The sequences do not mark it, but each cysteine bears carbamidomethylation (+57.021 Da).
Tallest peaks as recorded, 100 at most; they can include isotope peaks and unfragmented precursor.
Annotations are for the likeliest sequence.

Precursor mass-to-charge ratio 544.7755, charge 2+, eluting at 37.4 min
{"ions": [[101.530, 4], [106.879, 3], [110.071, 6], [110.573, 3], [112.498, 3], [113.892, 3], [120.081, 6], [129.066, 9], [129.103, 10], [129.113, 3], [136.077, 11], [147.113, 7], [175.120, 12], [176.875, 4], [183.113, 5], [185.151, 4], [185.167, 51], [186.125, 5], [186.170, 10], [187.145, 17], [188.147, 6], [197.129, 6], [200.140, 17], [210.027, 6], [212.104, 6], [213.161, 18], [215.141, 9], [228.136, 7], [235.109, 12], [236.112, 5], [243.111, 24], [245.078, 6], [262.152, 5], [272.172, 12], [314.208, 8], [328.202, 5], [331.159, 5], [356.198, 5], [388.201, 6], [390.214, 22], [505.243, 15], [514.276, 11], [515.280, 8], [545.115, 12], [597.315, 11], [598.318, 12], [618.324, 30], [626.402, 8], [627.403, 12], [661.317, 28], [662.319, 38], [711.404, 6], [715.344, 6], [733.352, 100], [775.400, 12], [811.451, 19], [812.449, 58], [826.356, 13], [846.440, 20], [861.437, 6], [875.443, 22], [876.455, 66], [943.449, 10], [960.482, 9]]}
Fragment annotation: y(1) +R 175.120, y(3) +SQ 390.214, y(4) +D 505.243, y(5) +L 618.324, y(6) +D 733.352, y(7) +I 846.440, y(8) +N 960.482, b(2) +GA 129.066, b(3) +N 243.111, b(4) +I 356.198, y(6)-H2O 715.344, y(8)-NH3 943.449, a(4) 328.202, imm(R) 129.113
Potential peptides:
* GANIDLDSQR 0.99
Mods: none
Share of listed intensity explained: 30%
Bonds covered: 7 of 9
Source protein: 26S proteasome regulatory subunit 6A (PSMC3, P17980)
Residues: 108-117
Organism: Homo sapiens
Peptide ends: one end was not made by the enzyme
Residues the ladder does not order: G1-A2, S8-Q9

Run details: Taxonomy: Homo sapiens. Sample conditions: strain: RKO; material: cell lysate; health: colorectal cancer; treatment: glyceraldehyde 3-phosphate. The peptides come from proteins digested with trypsin. MS instrument: Orbitrap Fusion Lumos | fragmentation: HCD.